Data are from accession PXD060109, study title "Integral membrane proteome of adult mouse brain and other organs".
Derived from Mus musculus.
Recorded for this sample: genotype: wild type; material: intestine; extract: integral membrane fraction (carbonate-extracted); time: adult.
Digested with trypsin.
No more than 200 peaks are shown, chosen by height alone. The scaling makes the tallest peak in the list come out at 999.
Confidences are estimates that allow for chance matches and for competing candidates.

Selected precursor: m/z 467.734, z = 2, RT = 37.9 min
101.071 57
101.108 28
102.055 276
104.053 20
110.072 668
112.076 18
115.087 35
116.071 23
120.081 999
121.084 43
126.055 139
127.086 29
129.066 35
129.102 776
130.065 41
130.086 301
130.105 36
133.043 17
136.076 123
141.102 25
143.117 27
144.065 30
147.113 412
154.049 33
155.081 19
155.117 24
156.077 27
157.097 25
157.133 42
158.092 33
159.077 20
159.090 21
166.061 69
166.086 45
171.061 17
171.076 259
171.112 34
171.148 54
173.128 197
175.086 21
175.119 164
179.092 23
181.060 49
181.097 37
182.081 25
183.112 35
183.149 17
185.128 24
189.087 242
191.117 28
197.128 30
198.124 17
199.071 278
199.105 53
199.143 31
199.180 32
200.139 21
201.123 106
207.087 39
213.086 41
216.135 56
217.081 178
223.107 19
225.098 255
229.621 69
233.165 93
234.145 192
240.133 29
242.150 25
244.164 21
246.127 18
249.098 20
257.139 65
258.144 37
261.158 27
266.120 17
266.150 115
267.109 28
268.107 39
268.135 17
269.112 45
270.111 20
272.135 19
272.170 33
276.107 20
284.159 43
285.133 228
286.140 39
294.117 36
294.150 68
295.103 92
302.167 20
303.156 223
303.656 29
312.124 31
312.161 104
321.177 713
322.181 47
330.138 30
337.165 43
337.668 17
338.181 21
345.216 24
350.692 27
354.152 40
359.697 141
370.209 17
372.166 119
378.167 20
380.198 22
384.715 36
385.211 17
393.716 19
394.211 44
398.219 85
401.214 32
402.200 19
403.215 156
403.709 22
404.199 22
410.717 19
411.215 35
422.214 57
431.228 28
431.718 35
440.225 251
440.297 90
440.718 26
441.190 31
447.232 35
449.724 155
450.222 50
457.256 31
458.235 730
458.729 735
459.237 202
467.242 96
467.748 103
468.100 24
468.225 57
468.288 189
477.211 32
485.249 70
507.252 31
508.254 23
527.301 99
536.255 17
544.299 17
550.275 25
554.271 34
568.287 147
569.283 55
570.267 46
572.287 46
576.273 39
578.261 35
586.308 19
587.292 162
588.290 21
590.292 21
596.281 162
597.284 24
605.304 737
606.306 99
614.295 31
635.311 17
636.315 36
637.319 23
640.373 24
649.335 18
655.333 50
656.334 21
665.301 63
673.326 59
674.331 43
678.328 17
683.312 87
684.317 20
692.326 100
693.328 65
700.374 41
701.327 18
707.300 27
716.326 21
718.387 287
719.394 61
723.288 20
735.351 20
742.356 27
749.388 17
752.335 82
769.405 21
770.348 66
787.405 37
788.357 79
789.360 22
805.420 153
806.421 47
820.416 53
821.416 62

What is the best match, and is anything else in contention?
ESLFHSSK
Certainty: firm

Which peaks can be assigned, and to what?
147.113: y1 | 234.145: y2 | 321.177: y3 | 458.235: y4 | 229.621: y4(2+) | 605.304: y5 | 303.156: y5(2+) | 718.387: y6 | 359.697: y6(2+) | 805.420: y7 | 403.215: y7(2+) | 217.081: b2 | 614.295: b5 | 701.327: b6 | 788.357: b7 | 129.102: y1-H2O | 130.086: y1-NH3 | 216.135: y2-H2O | 440.225: y4-H2O | 587.292: y5-H2O | 294.150: y5-H2O(2+) | 700.374: y6-H2O | 350.692: y6-H2O(2+) | 787.405: y7-H2O | 394.211: y7-H2O(2+) | 199.071: b2-H2O | 596.281: b5-H2O | 683.312: b6-H2O | 770.348: b7-H2O | 102.055: a1 | 189.087: a2 | 673.326: a6 | 458.729: p-H2O(2+) | 173.128: int SL-CO | 183.112: int SL-H2O | 201.123: int SL | 207.087: int HS-H2O | 225.098: int HS | 233.165: int LF-CO | 257.139: int FH-CO | 261.158: int LF | 285.133: int FH | 372.166: int FHS | 398.219: int LFH | 485.249: int SLFH | 101.108: imm. K | 110.072: imm. H | 120.081: imm. F | 121.084: imm. F isotope | 130.105: y1-H2O isotope | 303.656: y5(2+) isotope | 322.181: y3 isotope | 459.237: y4 isotope | 588.290: y5-H2O isotope | 597.284: b5-H2O isotope | 606.306: y5 isotope | 674.331: a6 isotope | 684.317: b6-H2O isotope | 719.394: y6 isotope | 789.360: b7 isotope | 806.421: y7 isotope